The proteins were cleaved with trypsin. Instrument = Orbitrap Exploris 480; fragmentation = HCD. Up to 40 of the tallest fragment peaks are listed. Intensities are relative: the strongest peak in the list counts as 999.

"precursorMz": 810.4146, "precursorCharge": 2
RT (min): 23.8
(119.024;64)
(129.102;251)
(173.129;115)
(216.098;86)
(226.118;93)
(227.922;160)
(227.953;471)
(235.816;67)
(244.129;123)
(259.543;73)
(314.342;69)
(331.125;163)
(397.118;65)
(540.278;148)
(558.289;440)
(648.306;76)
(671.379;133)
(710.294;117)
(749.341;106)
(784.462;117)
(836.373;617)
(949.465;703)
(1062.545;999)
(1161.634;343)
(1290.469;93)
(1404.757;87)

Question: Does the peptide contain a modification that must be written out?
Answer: No reportable modification.

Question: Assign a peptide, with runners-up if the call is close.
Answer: SQDKVLLSTEQESR (prob. 99%)

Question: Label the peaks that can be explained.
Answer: 1062.55 y9, 949.47 y8, 836.37 y7, 558.29 b5, 1161.63 y10, 331.13 b3, 540.28 b5-18, 671.38 b6, 244.13 DK internal, 784.46 b7, 749.34 y6, 1404.76 y12, 216.10 b2, 648.31 y5

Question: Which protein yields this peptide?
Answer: PHD finger protein 24 isoform X1 (Phf24, A0AAX6SCK2, Heterocephalus glaber), residues 357 to 370; the same sequence is also encoded elsewhere (other genes: 1).

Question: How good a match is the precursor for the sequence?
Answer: Error -1.0 ppm vs. calculated m/z 810.4154.

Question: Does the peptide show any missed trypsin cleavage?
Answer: Number missed: 1, directly after K4.